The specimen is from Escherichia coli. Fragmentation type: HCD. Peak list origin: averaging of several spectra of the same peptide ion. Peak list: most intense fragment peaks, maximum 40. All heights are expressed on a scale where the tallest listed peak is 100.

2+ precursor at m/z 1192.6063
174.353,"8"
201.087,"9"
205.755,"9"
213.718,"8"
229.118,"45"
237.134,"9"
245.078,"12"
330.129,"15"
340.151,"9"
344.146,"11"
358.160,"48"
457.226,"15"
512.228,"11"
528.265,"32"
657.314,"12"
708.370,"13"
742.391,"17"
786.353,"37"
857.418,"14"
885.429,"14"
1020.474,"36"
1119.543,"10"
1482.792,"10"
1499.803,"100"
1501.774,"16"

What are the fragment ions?
1499.803,y14
358.160,b3
229.118,b2
786.353,b7
1020.474,y9
528.265,b5
742.391,y7
330.129,internal AEE
457.226,b4
885.429,b8
857.418,y8
657.314,b6
245.078,internal DE
344.146,internal DEV
1482.792,y14-NH3
1119.543,y10
237.134,internal HV
340.151,b3-H2O
201.087,internal AE

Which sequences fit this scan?
LDEVAEEVPVALVYN[Deamidated]GISHVVM [high, 99%]

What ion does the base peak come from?
The peak at m/z 1499.803 belongs to y14, i.e. the last 14 residues (PVALVYNGISHVVM), charge 1+.

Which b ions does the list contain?
b2, b3, b4, b5, b6, b7 and b8.